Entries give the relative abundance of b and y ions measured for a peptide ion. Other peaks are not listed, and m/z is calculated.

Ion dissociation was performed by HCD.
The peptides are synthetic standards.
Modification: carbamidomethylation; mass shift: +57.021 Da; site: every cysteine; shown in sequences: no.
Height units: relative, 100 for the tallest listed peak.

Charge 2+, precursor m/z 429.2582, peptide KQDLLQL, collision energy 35
132.102 64 y1
257.161 15 b2
260.160 9 y2
299.682 2 b5++
372.188 30 b3
485.272 100 b4
598.356 56 b5
726.414 8 b6

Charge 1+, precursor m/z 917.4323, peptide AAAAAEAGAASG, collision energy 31
143.081 9 b2
214.119 29 b3
285.156 65 b4
356.193 44 b5
433.204 10 y6
485.235 75 b6
556.273 38 b7
613.294 100 b8
684.331 69 b9
755.368 18 b10

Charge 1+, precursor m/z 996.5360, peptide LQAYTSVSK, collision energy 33
234.145 44 y2
242.150 91 b2
313.187 100 b3
333.213 21 y3
420.245 61 y4
476.250 26 b4
521.293 93 y5
664.330 15 b6
684.356 37 y6
755.393 59 y7
763.398 11 b7

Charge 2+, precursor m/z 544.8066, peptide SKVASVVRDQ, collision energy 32
147.076 5 y1
216.134 46 b2
262.103 1 y2
315.203 24 b3
386.240 7 b4
418.204 4 y3
473.272 1 b5
501.291 4 y9++
517.273 13 y4
572.340 2 b6
616.341 11 y5
703.373 44 y6
774.410 100 y7
873.479 86 y8